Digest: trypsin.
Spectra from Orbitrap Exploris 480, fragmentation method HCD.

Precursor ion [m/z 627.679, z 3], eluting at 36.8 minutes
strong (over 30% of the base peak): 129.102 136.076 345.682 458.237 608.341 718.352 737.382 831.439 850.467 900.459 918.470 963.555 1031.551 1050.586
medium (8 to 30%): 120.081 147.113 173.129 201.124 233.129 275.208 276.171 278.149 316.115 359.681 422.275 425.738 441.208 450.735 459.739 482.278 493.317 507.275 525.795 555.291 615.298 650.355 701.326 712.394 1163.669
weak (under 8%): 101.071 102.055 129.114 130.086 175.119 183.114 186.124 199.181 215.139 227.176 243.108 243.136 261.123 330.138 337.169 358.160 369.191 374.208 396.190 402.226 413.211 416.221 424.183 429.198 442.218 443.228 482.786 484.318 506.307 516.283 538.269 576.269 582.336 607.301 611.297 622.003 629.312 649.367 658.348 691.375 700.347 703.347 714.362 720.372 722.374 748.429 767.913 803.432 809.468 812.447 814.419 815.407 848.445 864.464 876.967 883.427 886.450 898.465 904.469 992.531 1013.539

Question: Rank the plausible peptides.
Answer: KSNQPYISLLEDAFKK (high)

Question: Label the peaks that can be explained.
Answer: 147.113 y1, 275.208 y2, 422.275 y3, 493.317 y4, 608.341 y5, 737.382 y6, 369.191 y6 2+, 850.467 y7, 425.738 y7 2+, 963.555 y8, 482.278 y8 2+, 1050.586 y9, 525.795 y9 2+, 1163.669 y10, 582.336 y10 2+, 712.394 y12 2+, 876.967 y15 2+, 458.237 b4, 555.291 b5, 278.149 b5 2+, 718.352 b6, 359.681 b6 2+, 831.439 b7, 416.221 b7 2+, 918.470 b8, 459.739 b8 2+, 1031.551 b9, 516.283 b9 2+, 129.102 y1-H2O, 130.086 y1-NH3, 767.913 y13-NH3 2+, 441.208 b4-NH3, 538.269 b5-NH3, 700.347 b6-H2O, 701.326 b6-NH3, 814.419 b7-NH3, 900.459 b8-H2O, 450.735 b8-H2O 2+, 1013.539 b9-H2O, 507.275 b9-H2O 2+, 622.003 p-NH3 3+, 173.129 int(IS-CO), 183.114 int(IS-H2O), 199.181 int(LL-CO), 201.124 int(IS), 215.139 int(LE-CO), 227.176 int(LL), 233.129 int(PY-CO), 243.108 int(NQ), 243.136 int(LE), 261.123 int(PY), 276.171 int(FK), 316.115 int(EDA), 358.160 int(LED), 374.208 int(PYI), 429.198 int(LEDA), 101.071 Imm-Q, 102.055 Imm-E, 120.081 Imm-F, 136.076 Imm-Y

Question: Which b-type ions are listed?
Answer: b4, b5, b6, b7, b8 and b9.

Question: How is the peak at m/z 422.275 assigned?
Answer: The peak at m/z 422.275 is the ion y3, which here means the last 3 residues (FKK), charge 1+.

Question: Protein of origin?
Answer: Uncharacterized protein (Celly_2654, F0R9X6, Cellulophaga lytica), residues 68 to 83.

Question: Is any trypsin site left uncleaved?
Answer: 2, on the C-terminal side of K1 and K15.